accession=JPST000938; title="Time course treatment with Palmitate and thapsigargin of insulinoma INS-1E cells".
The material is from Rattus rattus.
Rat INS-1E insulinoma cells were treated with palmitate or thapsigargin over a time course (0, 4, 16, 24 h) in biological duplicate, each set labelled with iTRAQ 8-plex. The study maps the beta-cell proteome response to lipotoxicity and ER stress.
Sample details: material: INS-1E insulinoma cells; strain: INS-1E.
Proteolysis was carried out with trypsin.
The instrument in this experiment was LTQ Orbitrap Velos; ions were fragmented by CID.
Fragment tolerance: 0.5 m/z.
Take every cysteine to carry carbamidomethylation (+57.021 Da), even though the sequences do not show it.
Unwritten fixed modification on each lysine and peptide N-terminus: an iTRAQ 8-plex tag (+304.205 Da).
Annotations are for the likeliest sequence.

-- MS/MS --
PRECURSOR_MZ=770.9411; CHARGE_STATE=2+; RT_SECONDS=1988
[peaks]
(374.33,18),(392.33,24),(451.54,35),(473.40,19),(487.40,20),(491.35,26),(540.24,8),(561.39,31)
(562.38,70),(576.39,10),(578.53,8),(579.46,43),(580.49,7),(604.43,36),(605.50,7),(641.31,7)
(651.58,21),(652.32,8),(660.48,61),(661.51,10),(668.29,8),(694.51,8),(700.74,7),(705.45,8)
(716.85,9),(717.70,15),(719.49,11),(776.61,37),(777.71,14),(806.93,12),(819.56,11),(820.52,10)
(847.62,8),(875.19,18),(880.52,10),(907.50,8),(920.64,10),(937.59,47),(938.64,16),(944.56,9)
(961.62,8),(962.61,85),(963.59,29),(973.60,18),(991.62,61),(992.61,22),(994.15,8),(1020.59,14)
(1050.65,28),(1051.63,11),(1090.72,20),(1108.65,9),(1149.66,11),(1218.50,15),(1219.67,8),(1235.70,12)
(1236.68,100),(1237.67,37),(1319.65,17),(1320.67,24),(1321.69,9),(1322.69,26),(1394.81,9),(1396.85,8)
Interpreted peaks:
- y1 +K, 451.54
- y2 +Q, 579.46
- y3 +D, 694.51
- y5 +DA, 880.52
- y6 +G, 937.59
- y7 +L, 1050.65
- y8 +V, 1149.66
- b1 +S, 392.33
- b2 +V, 491.35
- b3 +L, 604.43
- b4 +G, 661.51
- b5 +D, 776.61
- b6 +A, 847.62
- b7 +D, 962.61
- b8 +Q, 1090.72
- y2-H2O, 561.39
- b2-H2O, 473.40
- b7-H2O, 944.56
- a3, 576.39
- a6, 819.56
- y2+i, 580.49
- b3+i, 605.50
- b5+i, 777.71
- y6+i, 938.64
- b7+i, 963.59
- y7+i, 1051.63
Interpretation: SVLGDADQK
Assignment confidence: 0.99
Modifications: only the fixed ones | Chemical formula: C52[13C]14H113N17[15N]2O22 | Monoisotopic mass: 1539.8718 Da | Precursor error: -2.7 ppm | Bond coverage: 8 of 8 | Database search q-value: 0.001 | From protein: Alanine--tRNA ligase, cytoplasmic (Aars1, P50475) | Precursor neutral mass: 1539.868 Da